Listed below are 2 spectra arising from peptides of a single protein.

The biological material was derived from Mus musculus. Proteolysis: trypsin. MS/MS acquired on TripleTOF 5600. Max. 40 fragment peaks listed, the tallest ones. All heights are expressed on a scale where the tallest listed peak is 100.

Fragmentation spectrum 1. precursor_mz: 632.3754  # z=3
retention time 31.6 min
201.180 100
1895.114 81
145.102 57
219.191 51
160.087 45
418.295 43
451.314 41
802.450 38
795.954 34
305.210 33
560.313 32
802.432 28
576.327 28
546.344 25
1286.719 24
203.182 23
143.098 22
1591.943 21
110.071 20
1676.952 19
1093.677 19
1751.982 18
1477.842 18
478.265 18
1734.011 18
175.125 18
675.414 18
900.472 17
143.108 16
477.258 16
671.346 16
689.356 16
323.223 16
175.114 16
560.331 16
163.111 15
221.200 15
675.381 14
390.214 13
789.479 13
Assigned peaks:
390.214	y3+ +SQR
560.313	y5+ +GL
689.356	y6+ +E
802.450	y7+ +L
675.381	y9++ +K[+304.2054]D
1477.842	y10+ +Q
418.295	b1+ +[+304.2054]-L
546.344	b2+ +Q
1093.677	b4+ +K[+304.2054]D
671.346	y6-H2O+
1895.114	p+
789.479	int. QK[+304.2054]DL
305.210	cleaved tag
Possible sequences:
1. [+304.2054]-LQK[+304.2054]DLEGLSQR [0.99]

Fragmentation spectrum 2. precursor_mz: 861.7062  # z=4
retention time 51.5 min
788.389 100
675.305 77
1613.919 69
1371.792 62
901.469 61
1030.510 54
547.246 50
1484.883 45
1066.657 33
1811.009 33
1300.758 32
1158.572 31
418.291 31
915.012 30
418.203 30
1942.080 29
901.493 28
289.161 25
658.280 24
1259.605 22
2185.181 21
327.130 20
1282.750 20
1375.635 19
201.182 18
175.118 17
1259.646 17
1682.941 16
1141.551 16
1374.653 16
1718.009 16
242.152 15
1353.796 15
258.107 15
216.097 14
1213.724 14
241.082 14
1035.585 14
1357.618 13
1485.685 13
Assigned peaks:
175.118	y1+ +R
289.161	y2+ +N
418.203	y3+ +E
547.246	y4+ +E
675.305	y5+ +Q
788.389	y6+ +L
901.469	y7+ +L
1030.510	y8+ +E
1158.572	y9+ +Q
1259.605	y10+ +T
1374.653	y11+ +D
418.291	b1+ +[+304.2054]-L
1066.657	b4+ +TK[+304.2054]D
1213.724	b5+ +F
1300.758	b6+ +S
1371.792	b7+ +A
1484.883	b8+ +L
1613.919	b9+ +E
915.012	b11++ +SQ
1942.080	b12+ +L
1035.585	b13++ +Q
2185.181	b14+ +D
658.280	y5-NH3+
1141.551	y9-NH3+
1357.618	y11-NH3+
1485.685	y12-NH3+
1282.750	b6-H2O+
1353.796	b7-H2O+
1682.941	b10-H2O+
1811.009	b11-H2O+
216.097	int. SQ
258.107	int. QE
Possible sequences:
1. [+304.2054]-LTK[+304.2054]DFSALESQLQDTQELLQEENR [0.99]

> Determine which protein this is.
Myosin-9 (Myh9, Q8VDD5).